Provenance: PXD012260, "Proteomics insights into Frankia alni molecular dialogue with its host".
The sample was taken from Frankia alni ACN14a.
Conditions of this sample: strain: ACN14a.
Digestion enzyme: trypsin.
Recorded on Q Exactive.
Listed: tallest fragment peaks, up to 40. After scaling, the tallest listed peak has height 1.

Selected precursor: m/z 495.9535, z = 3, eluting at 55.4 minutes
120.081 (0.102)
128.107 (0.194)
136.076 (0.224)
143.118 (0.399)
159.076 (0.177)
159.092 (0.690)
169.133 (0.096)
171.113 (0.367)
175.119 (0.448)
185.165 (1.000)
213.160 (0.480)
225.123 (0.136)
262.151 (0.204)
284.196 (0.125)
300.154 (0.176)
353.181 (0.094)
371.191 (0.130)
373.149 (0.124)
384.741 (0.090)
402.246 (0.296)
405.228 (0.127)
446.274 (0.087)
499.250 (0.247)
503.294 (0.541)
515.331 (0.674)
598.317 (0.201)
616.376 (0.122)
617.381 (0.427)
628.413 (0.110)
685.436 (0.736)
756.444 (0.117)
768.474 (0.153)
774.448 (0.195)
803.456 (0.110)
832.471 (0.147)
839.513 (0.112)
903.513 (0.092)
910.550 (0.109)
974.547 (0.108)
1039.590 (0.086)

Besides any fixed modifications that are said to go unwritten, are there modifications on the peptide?
Yes, it has oxidation on M8.

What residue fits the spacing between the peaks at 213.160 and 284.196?
That is a gap of 71.036, so it matches alanine (A) (residue mass 71.037).

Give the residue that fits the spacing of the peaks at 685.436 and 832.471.
Difference 147.035, in line with methionine (M) with oxidation (residue mass 147.035).

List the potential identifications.
LVAVEAAM[+15.9949]GLINLR
Est. probability: 0.99

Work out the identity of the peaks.
143.118 is internal VA-CO; 171.113 is internal VA; 175.119 is y1; 185.165 is a2; 213.160 is b2; 284.196 is b3; 300.154 is internal AVE; 371.191 is internal AVEA; 402.246 is y3; 515.331 is y4; 628.413 is y5; 685.436 is y6; 768.474 is y7-CH4SO; 832.471 is y7; 839.513 is y8-CH4SO; 903.513 is y8; 910.550 is y9-CH4SO; 974.547 is y9; 1039.590 is y10-CH4SO

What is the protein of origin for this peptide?
Acyl-CoA dehydrogenase (FRAAL3976, Q0RIP9), residues 664 to 677.

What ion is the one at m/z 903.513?
Identity of m/z 903.513: y8 - the last 8 residues (AMGLINLR), charge 1+.